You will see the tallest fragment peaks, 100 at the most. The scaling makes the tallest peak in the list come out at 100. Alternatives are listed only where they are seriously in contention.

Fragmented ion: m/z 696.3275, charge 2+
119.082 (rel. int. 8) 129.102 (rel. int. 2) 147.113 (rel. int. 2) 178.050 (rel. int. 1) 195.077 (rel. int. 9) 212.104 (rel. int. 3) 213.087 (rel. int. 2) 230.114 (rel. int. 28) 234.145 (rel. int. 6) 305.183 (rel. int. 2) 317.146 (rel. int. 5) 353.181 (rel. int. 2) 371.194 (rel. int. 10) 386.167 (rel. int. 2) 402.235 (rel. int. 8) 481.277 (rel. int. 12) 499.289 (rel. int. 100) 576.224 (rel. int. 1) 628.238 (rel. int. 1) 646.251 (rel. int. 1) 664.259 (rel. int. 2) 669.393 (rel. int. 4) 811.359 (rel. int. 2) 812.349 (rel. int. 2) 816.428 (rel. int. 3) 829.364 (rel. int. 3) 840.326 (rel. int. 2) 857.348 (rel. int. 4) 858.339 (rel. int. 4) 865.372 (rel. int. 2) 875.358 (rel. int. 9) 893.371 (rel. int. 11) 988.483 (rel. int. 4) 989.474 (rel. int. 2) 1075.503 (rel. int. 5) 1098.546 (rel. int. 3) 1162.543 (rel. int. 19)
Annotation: 147.11 y1 +K, 234.15 y2 +S, 305.18 y3 +A, 402.24 y4 +P, 499.29 y5 +P, 669.39 y7 +GL, 816.43 y8 +M(ox), 988.48 y10 +GD, 1075.50 y11 +S, 1162.54 y12 +S, 230.11 b2 +TQ, 317.15 b3 +S, 576.22 b6 +SGD, 893.37 b9 +M(ox)GL, 129.10 y1-H2O, 481.28 y5-H2O, 1098.55 y12-CH4SO, 212.10 b2-H2O, 213.09 b2-NH3, 386.17 b4-H2O, 829.36 b9-CH4SO, 875.36 b9-H2O, 865.37 a9, 353.18 int(PPAS)
Candidate sequences:
1. TQSSGDM(ox)GLPPASK	confident
Molecular formula: C56H94N16O23S | Share of listed intensity explained: 83% | Backbone bonds with an ion: 10 of 13 | Species: Homo sapiens

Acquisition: The sample under study is from Homo sapiens. The protease used was trypsin. The spectra were recorded with HCD fragmentation.